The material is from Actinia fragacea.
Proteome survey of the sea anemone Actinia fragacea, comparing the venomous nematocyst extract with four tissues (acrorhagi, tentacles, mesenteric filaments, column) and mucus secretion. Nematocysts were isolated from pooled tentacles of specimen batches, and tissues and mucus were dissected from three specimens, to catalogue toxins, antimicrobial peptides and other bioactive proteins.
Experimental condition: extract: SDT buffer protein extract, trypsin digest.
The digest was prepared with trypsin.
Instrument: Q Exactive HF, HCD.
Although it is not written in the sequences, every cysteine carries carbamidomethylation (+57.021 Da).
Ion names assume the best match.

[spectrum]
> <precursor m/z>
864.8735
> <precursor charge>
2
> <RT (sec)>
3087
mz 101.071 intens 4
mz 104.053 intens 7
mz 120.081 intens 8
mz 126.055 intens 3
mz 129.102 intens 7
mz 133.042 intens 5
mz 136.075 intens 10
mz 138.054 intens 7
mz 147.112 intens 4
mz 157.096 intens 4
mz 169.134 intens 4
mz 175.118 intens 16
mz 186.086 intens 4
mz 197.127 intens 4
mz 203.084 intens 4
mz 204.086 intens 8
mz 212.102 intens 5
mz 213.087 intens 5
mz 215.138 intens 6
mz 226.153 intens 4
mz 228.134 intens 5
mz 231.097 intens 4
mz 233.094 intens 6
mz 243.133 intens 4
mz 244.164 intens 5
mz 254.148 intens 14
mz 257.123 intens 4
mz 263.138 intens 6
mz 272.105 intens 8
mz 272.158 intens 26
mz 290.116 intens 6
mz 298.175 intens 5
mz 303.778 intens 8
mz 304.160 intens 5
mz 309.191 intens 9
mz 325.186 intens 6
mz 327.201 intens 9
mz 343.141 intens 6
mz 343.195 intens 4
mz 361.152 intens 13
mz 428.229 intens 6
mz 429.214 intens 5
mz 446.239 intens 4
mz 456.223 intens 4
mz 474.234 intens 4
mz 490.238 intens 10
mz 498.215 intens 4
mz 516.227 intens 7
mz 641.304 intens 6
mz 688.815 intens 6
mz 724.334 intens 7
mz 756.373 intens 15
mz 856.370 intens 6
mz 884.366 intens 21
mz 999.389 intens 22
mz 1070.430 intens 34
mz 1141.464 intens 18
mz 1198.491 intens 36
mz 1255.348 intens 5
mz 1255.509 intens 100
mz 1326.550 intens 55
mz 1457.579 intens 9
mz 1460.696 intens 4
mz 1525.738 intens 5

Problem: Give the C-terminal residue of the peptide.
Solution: R (arginine).

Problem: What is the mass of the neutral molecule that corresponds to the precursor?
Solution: By the relation M = (m/z − 1.00728) × 2, M is 1727.732 Da.

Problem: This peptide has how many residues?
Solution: 16 residues in total.

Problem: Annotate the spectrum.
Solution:
175.12	y1
304.16	y2
490.24	y3
724.33	y5
884.37	y6
999.39	y7
1070.43	y8
1141.46	y9
1198.49	y10
1255.51	y11
1326.55	y12
1457.58	y13
272.16	b3
474.23	b5
254.15	b3-H2O
456.22	b5-H2O
641.30	b8-H2O
244.16	a3
446.24	a5
186.09	int AGG
203.08	int MA
233.09	int TM
257.12	int AGGA
272.11	int GTM-H2O
290.12	int GTM
361.15	int GTMA
104.05	imm. M
120.08	imm. F
133.04	imm. C(cam)

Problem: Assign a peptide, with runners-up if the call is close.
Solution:
* LGTMAGGAADCSFWER: 0.99

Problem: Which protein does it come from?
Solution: Proteasome subunit beta (LOC116296427, A0A6P8HV76, Actinia tenebrosa), residues 116 to 131.

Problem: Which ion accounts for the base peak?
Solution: The signal at m/z 1255.509 is annotated y11: the last 11 residues (GGAADCSFWER), charge 1+.